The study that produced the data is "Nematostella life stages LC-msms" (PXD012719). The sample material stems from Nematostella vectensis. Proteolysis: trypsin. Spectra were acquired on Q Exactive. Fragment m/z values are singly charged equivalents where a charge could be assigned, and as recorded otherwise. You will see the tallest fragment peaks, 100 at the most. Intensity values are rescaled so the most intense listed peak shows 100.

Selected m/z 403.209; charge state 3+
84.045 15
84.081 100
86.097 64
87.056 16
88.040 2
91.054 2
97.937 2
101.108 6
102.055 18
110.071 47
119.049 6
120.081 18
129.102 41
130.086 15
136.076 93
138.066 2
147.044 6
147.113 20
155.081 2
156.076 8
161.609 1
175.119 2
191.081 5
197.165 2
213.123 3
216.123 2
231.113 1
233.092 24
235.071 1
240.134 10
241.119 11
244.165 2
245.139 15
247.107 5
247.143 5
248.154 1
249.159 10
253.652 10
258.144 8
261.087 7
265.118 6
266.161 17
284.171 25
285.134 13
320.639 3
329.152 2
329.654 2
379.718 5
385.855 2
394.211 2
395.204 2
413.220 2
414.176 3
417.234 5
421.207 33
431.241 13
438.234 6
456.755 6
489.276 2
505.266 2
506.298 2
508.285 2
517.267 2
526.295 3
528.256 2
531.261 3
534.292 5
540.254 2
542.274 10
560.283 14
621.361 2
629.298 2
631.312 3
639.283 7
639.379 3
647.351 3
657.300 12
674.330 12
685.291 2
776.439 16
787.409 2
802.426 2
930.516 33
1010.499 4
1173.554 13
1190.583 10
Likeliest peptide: KEYINEFHK
P(correct): 0.99
Alternative assignments: n/a
PTMs: none; Calculated monoisotopic mass: 1206.6033 Da; Cleavages seen: 7 of 8; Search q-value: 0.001; Neutral mass: 1206.605 Da; Specificity: one end was not made by the enzyme; Order taken from the database: K1-E2
Annotated peaks:
imm. E-H2O: 84.045
imm. K-NH3: 84.081
imm. L/I: 86.097
imm. N: 87.056
a_1: 101.108
imm. E: 102.055
imm. H: 110.071
imm. F: 120.081
y_1-H2O: 129.102
y_1-NH3: 130.086
imm. Y: 136.076
y_1: 147.113
y_3 2+: 216.123
b_2-H2O: 240.134
b_2-NH3: 241.119
b_2: 258.144
y_2-H2O: 266.161
y_2: 284.171
int FH: 285.134
y_5-NH3 2+: 329.152
y_6 2+: 394.211
int EFH: 414.176
b_3: 421.207
y_3: 431.241
a_4: 506.298
b_4-NH3: 517.267
b_8 2+: 531.261
b_4: 534.292
y_4-H2O: 542.274
y_4: 560.283
b_5-NH3: 631.312
y_5-NH3: 657.300
y_5: 674.330
y_6: 787.409